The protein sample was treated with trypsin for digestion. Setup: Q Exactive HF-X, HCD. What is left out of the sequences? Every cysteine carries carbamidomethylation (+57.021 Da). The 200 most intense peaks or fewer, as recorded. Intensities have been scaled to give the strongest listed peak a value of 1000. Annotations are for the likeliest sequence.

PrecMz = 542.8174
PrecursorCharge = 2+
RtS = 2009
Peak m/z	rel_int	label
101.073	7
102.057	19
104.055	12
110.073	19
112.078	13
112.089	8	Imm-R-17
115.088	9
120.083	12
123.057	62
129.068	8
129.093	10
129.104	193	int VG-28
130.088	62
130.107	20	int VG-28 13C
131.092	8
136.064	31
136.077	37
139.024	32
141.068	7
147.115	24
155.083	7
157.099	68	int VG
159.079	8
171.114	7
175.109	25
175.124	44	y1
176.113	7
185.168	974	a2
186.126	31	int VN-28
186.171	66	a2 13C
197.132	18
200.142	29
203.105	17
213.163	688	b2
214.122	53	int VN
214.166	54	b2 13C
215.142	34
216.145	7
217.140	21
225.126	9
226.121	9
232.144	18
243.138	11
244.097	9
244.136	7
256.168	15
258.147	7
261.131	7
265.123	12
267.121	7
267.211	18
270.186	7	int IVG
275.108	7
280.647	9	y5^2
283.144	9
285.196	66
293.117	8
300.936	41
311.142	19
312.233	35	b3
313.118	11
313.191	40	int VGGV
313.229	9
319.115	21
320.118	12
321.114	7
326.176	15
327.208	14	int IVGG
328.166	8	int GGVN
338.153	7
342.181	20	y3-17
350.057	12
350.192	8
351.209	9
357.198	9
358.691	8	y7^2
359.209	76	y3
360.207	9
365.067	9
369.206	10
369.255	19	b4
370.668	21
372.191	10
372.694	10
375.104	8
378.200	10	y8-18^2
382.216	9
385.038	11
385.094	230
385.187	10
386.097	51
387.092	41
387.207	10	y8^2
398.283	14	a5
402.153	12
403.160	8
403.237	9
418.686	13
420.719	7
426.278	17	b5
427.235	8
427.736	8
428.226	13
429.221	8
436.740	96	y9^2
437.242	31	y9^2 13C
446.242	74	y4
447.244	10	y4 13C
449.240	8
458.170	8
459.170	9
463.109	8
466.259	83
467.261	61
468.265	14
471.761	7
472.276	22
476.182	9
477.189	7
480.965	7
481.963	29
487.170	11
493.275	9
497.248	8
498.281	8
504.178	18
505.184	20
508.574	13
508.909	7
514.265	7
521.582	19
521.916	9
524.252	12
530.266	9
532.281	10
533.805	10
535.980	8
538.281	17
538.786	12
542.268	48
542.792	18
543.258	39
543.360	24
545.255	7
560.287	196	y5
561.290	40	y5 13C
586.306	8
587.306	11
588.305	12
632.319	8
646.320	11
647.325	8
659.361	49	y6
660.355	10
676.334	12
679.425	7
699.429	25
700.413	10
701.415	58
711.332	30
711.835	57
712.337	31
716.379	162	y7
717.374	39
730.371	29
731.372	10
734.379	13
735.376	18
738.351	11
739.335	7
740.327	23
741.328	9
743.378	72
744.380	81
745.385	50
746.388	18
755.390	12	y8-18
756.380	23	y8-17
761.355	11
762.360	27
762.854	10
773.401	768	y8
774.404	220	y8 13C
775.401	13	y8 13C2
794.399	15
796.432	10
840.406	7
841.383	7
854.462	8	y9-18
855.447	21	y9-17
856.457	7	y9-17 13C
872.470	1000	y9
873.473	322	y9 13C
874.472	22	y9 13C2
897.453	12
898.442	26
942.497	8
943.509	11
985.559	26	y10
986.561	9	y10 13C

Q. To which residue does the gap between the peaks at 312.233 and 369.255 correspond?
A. The difference is 57.022, which corresponds to glycine (G), residue mass 57.021.

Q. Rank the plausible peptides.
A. VIVGGVNSPSR, 99%

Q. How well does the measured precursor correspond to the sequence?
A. The calculated m/z equals 542.8091; accordingly, the error equals +15.3 ppm.

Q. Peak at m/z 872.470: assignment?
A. m/z 872.470 is due to y9, that is, the last 9 residues (VGGVNSPSR), charge 1+.

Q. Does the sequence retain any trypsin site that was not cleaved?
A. It has none.